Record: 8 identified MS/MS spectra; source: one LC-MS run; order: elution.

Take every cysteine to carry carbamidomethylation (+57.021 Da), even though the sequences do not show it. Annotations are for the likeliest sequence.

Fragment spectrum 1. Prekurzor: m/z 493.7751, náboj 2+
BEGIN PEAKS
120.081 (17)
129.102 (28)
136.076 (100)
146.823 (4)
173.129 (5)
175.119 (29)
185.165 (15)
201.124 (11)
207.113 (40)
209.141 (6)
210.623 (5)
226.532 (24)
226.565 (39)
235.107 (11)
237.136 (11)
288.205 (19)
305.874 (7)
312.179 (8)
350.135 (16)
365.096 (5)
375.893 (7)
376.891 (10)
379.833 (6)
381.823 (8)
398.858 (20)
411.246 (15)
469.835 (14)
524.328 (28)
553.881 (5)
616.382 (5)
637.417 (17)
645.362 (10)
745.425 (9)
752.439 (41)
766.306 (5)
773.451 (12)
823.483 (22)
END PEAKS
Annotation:
136.076 → Y immonium
752.439 → y6
207.113 → a2
175.119 → y1
524.328 → y4
823.483 → y7
637.417 → y5
350.135 → b3
411.246 → y3
235.107 → b2
237.136 → internal VH
312.179 → y2
209.141 → internal VH-CO
Candidates:
  YADILVHR [99%]

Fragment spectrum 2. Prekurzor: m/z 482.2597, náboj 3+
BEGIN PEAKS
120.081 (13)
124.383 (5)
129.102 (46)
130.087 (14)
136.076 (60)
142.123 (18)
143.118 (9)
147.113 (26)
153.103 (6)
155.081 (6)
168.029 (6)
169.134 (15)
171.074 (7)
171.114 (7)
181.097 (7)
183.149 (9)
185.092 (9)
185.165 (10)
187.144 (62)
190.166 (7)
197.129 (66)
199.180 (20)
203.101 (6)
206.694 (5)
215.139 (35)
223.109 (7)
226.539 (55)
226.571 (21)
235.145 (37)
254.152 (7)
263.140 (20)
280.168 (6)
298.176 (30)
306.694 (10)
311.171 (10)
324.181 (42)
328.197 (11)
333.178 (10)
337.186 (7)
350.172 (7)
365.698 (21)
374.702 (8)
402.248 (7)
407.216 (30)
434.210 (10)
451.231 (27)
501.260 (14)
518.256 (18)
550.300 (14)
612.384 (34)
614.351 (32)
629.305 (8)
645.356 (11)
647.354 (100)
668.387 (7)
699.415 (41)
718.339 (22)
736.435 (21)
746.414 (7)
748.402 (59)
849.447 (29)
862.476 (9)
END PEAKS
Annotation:
129.102 → y1-H2O
614.351 → b6
407.216 → y8-H2O(2+)
147.113 → y1
718.339 → y7
518.256 → y5
501.260 → b5
130.087 → y1-NH3
333.178 → y3
Candidates:
  GSVKELLAEANGEK [90%]

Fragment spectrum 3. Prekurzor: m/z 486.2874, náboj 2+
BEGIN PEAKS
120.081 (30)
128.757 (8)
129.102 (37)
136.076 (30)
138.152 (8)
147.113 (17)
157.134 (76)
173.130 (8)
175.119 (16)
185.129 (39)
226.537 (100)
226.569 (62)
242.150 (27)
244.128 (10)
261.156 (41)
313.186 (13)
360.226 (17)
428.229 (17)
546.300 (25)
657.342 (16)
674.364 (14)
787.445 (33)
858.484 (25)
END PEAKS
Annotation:
157.134 → a2
261.156 → y2
185.129 → b2
129.102 → y1-H2O
787.445 → y6
242.150 → internal LQ
546.300 → y4
858.484 → y7
360.226 → y3
147.113 → y1
428.229 → internal LQW
657.342 → y5-NH3
674.364 → y5
313.186 → internal ALQ
244.128 → y2-NH3
Candidates:
  LALQWVNK [99%]

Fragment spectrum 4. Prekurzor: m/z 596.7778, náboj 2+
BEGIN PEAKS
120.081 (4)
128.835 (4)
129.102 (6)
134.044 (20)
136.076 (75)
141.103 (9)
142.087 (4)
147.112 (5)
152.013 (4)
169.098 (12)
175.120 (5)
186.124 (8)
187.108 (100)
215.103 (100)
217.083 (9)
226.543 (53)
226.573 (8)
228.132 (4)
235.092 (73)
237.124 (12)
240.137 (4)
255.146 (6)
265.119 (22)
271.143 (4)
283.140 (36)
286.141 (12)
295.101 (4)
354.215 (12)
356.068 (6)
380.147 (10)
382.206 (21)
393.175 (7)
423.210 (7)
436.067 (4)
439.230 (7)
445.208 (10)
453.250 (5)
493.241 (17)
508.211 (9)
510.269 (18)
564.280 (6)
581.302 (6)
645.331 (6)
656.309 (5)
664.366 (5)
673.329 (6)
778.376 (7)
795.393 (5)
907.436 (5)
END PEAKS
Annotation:
215.103 → b2
187.108 → a2
136.076 → Y immonium
235.092 → y2
283.140 → internal PAN
265.119 → internal YT
382.206 → internal PANV
134.044 → y1
510.269 → internal PANVGA
286.141 → b3
237.124 → internal YT-CO
169.098 → internal AP
380.147 → y3-H2O
508.211 → y5-H2O
217.083 → y2-H2O
141.103 → internal AP-CO
439.230 → internal PANVG
778.376 → b9-NH3
393.175 → internal GAYT
795.393 → b9
228.132 → internal VGA
Candidates:
  DVAPANVGAYTD [90%]

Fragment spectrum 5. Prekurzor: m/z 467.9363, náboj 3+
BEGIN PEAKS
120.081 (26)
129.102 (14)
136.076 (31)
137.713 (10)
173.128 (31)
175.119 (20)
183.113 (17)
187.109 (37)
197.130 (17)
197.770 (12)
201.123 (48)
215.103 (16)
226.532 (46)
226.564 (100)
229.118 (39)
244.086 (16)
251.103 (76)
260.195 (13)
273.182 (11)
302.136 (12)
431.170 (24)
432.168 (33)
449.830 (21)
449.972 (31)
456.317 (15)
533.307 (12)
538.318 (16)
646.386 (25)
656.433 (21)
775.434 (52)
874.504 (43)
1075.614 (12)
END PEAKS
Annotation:
775.434 → y6
201.123 → a2
874.504 → y7
229.118 → b2
646.386 → y5
175.119 → y1
302.136 → internal DVS
533.307 → y4
Candidates:
  LDVSIVELETKR [99%]

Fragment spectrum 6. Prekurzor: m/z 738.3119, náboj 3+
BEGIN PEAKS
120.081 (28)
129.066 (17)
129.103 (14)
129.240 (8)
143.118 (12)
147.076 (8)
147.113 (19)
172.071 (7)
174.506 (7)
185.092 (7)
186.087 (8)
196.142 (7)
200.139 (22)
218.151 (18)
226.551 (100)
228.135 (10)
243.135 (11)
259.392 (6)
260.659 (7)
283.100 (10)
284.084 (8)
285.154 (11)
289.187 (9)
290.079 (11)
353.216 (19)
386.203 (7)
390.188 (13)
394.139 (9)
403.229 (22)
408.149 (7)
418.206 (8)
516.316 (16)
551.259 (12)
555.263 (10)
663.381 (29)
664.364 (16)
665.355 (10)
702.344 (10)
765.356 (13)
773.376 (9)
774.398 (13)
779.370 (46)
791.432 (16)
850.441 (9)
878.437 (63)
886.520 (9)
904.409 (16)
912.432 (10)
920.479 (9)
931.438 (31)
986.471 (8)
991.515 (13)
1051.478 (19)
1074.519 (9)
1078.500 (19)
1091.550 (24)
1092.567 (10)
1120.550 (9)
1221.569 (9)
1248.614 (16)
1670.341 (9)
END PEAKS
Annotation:
120.081 → F immonium
1051.478 → y8
904.409 → y7
290.079 → b2
555.263 → y4
702.344 → y5
773.376 → y6
1221.569 → y10
418.206 → y3
Candidates:
  ECPSTECGAGIFMAFHQDR [90%]
Likely interfering peptide: LGEHNIDVLEGNEQFINAAK, charge 3, m/z 737.71; its peaks: y1 147.113, y2 218.151, y3 289.187, y4 403.229, y5 516.316, b5 551.259, y6 663.381, b7 779.370, b8 878.437, y8 920.479, b9 991.515, y10 1091.550

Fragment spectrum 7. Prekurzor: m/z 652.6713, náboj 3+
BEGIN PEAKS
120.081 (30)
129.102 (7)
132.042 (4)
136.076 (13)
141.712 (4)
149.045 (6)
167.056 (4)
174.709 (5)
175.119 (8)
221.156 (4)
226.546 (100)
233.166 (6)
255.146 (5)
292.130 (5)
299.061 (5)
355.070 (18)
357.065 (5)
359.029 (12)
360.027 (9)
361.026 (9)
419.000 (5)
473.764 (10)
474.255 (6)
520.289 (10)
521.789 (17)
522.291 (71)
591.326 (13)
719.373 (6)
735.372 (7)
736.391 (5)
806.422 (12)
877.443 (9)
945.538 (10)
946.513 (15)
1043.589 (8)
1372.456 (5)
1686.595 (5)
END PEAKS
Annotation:
120.081 → F immonium
136.076 → Y immonium
591.326 → y5
806.422 → y7
520.289 → y4
877.443 → y8
175.119 → y1
719.373 → y6
292.130 → b3
255.146 → y2-NH3
Candidates:
  YGAVTLQGAAFASQAFTPR [90%]

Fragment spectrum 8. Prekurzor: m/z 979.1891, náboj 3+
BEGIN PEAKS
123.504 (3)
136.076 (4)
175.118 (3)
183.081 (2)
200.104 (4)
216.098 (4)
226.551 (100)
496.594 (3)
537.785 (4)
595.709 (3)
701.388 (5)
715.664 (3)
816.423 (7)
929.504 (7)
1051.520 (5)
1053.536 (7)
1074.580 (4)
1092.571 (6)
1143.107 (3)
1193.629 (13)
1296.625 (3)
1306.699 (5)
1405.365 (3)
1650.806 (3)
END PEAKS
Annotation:
1193.629 → y11
816.423 → y8
929.504 → y9
1092.571 → y10
701.388 → y7
1306.699 → y12
136.076 → Y immonium
537.785 → b10(2+)
1074.580 → y20(2+)
175.118 → y1
Candidates:
  VQDKGFLNTAVIQSQITYIDGEAGVLR [90%]

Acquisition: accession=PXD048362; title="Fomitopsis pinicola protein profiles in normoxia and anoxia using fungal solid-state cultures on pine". The sample material stems from Fomitopsis pinicola. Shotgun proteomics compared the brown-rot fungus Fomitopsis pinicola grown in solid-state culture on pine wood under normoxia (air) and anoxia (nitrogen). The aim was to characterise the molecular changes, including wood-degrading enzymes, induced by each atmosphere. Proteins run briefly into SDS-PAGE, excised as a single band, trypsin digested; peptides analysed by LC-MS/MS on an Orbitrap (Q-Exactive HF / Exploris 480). Digested with trypsin. Spectra from Orbitrap Exploris 480.